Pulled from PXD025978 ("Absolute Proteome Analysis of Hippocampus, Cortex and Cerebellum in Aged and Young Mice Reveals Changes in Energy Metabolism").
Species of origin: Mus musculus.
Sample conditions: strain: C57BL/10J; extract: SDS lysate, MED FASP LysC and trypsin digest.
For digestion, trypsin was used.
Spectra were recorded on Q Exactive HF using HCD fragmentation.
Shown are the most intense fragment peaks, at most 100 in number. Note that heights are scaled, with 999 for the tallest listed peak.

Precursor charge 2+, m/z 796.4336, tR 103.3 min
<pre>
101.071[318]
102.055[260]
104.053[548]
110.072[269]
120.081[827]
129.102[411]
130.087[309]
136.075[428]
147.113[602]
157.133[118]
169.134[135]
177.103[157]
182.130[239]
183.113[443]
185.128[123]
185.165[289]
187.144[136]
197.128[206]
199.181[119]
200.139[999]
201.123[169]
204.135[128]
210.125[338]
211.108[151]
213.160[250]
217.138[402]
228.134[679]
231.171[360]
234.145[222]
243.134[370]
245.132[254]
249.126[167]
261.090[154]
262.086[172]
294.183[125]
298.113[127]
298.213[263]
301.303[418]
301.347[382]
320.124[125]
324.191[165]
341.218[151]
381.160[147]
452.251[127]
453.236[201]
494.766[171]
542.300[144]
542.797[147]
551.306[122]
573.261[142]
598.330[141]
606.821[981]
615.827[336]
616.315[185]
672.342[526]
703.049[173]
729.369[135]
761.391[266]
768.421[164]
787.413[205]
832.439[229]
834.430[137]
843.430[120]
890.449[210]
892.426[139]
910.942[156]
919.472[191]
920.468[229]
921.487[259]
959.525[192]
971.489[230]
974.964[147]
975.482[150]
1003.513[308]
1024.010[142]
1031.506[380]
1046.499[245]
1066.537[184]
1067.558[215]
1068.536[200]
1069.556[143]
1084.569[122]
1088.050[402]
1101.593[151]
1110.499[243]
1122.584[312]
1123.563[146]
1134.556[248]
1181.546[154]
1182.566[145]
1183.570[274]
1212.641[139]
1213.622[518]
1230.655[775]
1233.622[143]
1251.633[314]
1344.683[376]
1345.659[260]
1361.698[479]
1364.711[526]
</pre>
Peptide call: QVIEYARQLEMIV (prob. 90%)
PTMs: none | Formula: C71H118N18O21S | Error: +5.5 ppm | Share of listed intensity explained: 50% | Species: Mus musculus | Stretches of unproven order: Q1-V2, A6-Q8, I12-V13
Marked peaks:
200.139	a2
606.821	b10-H2O²⁺
1230.655	b10
228.134	b2
104.053	Imm-M
1364.711	y11
672.342	b11-H2O²⁺
1213.622	b10-NH3
1361.698	b11
136.075	Imm-Y
217.138	internal-MI-CO
1344.683	b11-NH3
243.134	internal-IE
231.171	y2
210.125	b2-H2O
615.827	b10²⁺
101.071	a1
1251.633	y10
1122.584	y9
102.055	Imm-E
245.132	internal-MI
213.160	y2-H2O
971.489	b8-NH3
787.413	prec-H2O²⁺
453.236	b4-NH3
959.525	y8
494.766	b8²⁺
324.191	b3-NH3
261.090	internal-EM
341.218	b3
211.108	b2-NH3
1101.593	b9
542.797	b9-NH3²⁺
542.300	b9-H2O²⁺
1233.622	y10-H2O
1212.641	b10-H2O
729.369	b12-NH3²⁺
452.251	b4-H2O
1084.569	b9-NH3
551.306	b9²⁺
843.430	b7-NH3
Apparently also in the isolation window: TCGFDFSGALEDISK/2 at m/z 795.36, with y1 147.113, y2 234.145, b3 262.086, y8 832.439, y9 919.472, y10 1066.537